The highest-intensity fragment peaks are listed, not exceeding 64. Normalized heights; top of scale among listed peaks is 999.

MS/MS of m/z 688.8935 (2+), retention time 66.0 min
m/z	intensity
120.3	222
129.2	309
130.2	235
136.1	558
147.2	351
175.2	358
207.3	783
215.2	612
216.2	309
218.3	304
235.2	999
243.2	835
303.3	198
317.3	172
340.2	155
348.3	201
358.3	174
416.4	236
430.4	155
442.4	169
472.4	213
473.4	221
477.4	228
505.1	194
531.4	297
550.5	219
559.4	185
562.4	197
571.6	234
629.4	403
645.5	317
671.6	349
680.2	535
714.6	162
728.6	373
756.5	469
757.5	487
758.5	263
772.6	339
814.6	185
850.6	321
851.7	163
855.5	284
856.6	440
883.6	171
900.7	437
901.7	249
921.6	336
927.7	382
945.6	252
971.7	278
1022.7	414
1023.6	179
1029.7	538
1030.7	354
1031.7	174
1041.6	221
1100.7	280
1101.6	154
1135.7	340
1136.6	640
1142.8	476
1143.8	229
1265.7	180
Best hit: SFIEQQITLVAK
Conf.: 99%
Molecular formula: C63H105N15O19 | Theoretical neutral mass: 1375.7711 Da | Precursor error: +1.0 ppm | Matched intensity: 37% | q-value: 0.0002 | Residues whose order the peaks leave open: Q6-I7
Assigned peaks: 235.2 b2, 207.3 a2, 1029.7 y9, 680.2 prec-H2O²⁺, 1142.8 y10, 900.7 y8, 1030.7 y9+i, 147.2 y1, 772.6 y7, 645.5 y11²⁺, 129.2 y1-H2O, 218.3 y2, 531.4 y5, 901.7 y8+i, 1143.8 y10+i, 477.4 b4, 120.3 immonium F, 348.3 b3, 317.3 y3, 883.6 y8-NH3, 430.4 y4

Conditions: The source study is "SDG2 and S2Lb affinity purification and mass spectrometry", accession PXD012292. Species of origin: Arabidopsis thaliana. Affinity purification-mass spectrometry was used to identify proteins interacting with the Arabidopsis histone H3K4 methyltransferase SDG2 and the COMPASS-like subunit S2Lb. Immunoprecipitates from myc-SDG2 and S2Lb-GFP expressing seedlings were compared with wild-type seedling controls across biological replicates. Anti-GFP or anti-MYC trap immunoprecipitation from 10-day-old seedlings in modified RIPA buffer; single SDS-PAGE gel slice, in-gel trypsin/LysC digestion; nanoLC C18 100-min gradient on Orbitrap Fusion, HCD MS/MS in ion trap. The protease used was trypsin. Tandem mass spectra were obtained on Orbitrap Fusion. The fragment scans are low resolution (about ±0.5 m/z).